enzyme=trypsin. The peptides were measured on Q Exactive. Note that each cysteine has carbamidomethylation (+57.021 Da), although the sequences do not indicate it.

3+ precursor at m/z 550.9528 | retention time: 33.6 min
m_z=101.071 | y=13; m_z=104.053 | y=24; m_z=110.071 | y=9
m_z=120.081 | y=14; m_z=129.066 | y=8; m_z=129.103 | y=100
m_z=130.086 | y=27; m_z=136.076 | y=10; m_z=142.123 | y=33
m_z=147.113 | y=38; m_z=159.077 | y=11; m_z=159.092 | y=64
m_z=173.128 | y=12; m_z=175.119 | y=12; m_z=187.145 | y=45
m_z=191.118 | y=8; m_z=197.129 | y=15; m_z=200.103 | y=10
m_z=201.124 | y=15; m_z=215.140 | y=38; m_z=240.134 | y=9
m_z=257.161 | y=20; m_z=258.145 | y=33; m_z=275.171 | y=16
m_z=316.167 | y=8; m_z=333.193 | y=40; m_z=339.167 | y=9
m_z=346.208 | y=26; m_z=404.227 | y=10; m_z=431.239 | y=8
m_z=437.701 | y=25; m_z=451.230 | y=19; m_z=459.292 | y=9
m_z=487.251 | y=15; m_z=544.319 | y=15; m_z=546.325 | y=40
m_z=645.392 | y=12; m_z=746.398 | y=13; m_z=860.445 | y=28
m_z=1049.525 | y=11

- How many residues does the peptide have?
  It contains 16 residues.

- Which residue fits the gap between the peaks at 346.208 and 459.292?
  Gap: 113.084 | Match: leucine or isoleucine (L/I) | Residue mass: 113.084

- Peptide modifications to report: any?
  The answer is no.

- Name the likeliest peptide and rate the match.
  {"ITGSDKDASMVSLAQK": "99%"}

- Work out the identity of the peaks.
  147.113 y(1) +K; 275.171 y(2) +Q; 346.208 y(3) +A; 459.292 y(4) +L; 546.325 y(5) +S; 645.392 y(6) +V; 1049.525 y(10); 215.140 b(2) +IT; 129.103 y(1)-H2O; 130.086 y(1)-NH3; 257.161 y(2)-H2O; 258.145 y(2)-NH3; 197.129 b(2)-H2O; 187.145 a(2); 101.071 immonium Q; 104.053 immonium M
Likely co-fragmented peptide: EINAMIQQR, 2+, precursor 551.79. Ions: 175.119 y(1); 431.239 y(3); 544.319 y(4); 746.398 y(6); 860.445 y(7)